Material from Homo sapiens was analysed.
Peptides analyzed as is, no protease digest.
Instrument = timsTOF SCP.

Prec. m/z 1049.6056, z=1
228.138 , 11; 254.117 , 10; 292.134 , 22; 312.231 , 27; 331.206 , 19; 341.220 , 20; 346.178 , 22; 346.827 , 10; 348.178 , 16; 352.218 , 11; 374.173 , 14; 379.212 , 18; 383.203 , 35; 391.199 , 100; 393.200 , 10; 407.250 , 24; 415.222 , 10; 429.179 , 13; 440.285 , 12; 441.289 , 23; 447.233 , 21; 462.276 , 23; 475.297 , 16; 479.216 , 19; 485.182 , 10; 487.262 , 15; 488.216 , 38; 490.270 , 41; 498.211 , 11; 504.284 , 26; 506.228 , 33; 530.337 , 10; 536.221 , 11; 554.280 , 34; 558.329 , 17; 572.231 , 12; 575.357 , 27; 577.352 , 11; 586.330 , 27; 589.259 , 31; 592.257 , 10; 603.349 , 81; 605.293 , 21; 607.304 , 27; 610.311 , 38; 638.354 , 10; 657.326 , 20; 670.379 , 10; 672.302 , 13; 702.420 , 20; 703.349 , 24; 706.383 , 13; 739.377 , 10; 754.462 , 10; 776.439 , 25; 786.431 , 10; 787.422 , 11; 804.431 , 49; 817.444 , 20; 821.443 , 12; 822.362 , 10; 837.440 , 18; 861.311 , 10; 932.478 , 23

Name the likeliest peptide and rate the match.
1) VLVQYVDTL, 0.99

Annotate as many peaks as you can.
- 312.231: b3
- 341.220: int LVQ
- 348.178: y3
- 391.199: int VQY
- 440.285: b4
- 479.216: int YVDT
- 490.270: int VQYV
- 504.284: int LVQY
- 506.228: int QYVD
- 575.357: a5
- 586.330: b5-17
- 603.349: b5
- 610.311: y5
- 702.420: b6
- 817.444: b7
- 837.440: y7